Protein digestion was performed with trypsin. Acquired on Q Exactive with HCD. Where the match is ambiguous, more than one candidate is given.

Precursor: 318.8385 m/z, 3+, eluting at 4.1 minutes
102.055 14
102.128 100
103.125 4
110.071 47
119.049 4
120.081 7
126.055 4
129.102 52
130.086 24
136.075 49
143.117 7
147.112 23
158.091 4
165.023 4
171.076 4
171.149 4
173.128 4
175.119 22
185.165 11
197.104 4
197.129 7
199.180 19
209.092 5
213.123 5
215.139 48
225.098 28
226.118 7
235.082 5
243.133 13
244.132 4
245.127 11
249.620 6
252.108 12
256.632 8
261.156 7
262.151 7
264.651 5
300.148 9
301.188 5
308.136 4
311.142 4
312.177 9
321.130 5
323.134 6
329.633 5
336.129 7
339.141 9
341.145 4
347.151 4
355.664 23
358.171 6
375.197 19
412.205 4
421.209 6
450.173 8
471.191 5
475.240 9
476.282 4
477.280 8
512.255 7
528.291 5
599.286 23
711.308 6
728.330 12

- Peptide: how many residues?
  It has 8 residues.

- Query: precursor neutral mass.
  Evaluating 3 × (m/z − 1.00728) gives 953.494 Da.

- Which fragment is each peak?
  immonium E at 102.055, immonium H at 110.071, y1-H2O+ at 129.102, y1-NH3+ at 130.086, y1+ at 147.112, a2+ at 199.180, y2-NH3+ at 244.132, y4++ at 256.632, y2+ at 261.156, y5++ at 300.148, internal-SHN-H2O at 321.130, internal-SHN at 339.141, y6-H2O++ at 355.664, y3-NH3+ at 358.171, y3+ at 375.197, y7-H2O++ at 412.205, y7++ at 421.209, y4+ at 512.255, y5+ at 599.286, y6-NH3+ at 711.308, y6+ at 728.330

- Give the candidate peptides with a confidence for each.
  ILESHNNK
Posterior probability: 99%

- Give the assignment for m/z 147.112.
  It is y1+ at m/z 147.112: the last residue (K), charge 1+.

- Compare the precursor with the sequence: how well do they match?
  The error is +0.7 ppm, given a calculated m/z of 318.8383.

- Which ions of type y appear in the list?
  y1, y2, y3, y4, y5, y6 and y7.

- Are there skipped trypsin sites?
  No.